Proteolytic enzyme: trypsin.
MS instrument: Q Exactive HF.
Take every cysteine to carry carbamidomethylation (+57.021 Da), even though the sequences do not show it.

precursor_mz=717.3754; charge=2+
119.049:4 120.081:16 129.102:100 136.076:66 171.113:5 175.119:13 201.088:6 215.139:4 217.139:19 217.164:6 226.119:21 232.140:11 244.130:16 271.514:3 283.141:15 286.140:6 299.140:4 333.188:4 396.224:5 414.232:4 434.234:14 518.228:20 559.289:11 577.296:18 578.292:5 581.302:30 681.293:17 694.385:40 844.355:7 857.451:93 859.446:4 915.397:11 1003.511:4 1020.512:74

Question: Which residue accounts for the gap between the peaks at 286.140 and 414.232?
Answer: For a gap of 128.092, the match is lysine (K), with residue mass 128.095.

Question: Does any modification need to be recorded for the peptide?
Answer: No reportable modification.

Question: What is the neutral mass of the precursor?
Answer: The calculation (m/z − 1.00728) × 2 returns 1432.736 Da.

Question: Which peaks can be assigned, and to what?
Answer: y1+ +R at 175.119 | y3+ +AS at 333.188 | y4+ +T at 434.234 | y5+ +F at 581.302 | y6+ +L at 694.385 | y7+ +Y at 857.451 | y8+ +Y at 1020.512 | b2+ +LG at 171.113 | b3+ +D at 286.140 | b4+ +K at 414.232 | b5+ +Y at 577.296 | b4-H2O+ at 396.224 | b5-H2O+ at 559.289 | b10-NH3++ at 578.292 | internal DK at 244.130 | imm. F at 120.081 | imm. Y at 136.076

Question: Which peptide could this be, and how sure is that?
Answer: LGDKYYLFTASR (confidence 99%)

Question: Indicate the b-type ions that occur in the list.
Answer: b2, b3, b4 and b5.

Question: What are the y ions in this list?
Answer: y1, y3, y4, y5, y6, y7 and y8.